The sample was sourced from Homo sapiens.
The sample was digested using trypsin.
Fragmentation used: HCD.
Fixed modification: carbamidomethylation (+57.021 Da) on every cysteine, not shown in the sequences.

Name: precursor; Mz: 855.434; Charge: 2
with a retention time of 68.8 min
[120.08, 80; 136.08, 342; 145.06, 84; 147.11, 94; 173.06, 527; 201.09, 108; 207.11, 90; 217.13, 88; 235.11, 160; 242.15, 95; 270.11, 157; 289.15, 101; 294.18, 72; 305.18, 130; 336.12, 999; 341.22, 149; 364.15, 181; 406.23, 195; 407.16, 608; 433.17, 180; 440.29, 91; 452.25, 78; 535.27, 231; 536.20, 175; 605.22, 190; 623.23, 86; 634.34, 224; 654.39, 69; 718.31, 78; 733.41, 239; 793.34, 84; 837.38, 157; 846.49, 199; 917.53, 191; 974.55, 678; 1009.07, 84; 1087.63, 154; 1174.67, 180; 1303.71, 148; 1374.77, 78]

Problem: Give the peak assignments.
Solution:
- y1 +K, 147.11
- y3 +SA, 305.18
- y4 +T, 406.23
- y5 +E, 535.27
- y6 +V, 634.34
- y7 +V, 733.41
- y8 +I, 846.49
- y9 +A, 917.53
- y10 +G, 974.55
- y11 +I, 1087.63
- y12 +S, 1174.67
- y13 +E, 1303.71
- b1 +(+43.01)-E, 173.06
- b2 +Y, 336.12
- b3 +A, 407.16
- b4 +E, 536.20
- b5 +S, 623.23
- b7 +IG, 793.34
- b5-H2O, 605.22
- b6-H2O, 718.31
- a1, 145.06
- AE internal, 201.09
- YA-CO internal, 207.11
- YA internal, 235.11
- IGA internal, 242.15
- GAIV internal, 341.22
- YAE internal, 364.15
- imm. Y, 136.08

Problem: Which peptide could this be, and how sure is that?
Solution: (+43.01)-EYAESIGAIVVETSAK [0.99]

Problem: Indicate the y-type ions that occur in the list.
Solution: y1, y3, y4, y5, y6, y7, y8, y9, y10, y11, y12 and y13.

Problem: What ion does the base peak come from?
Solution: Peak m/z 336.12 -> b2: the first 2 residues (EY), charge 1+.

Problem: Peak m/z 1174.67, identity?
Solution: The signal at m/z 1174.67 is annotated y12: the last 12 residues (SIGAIVVETSAK), charge 1+.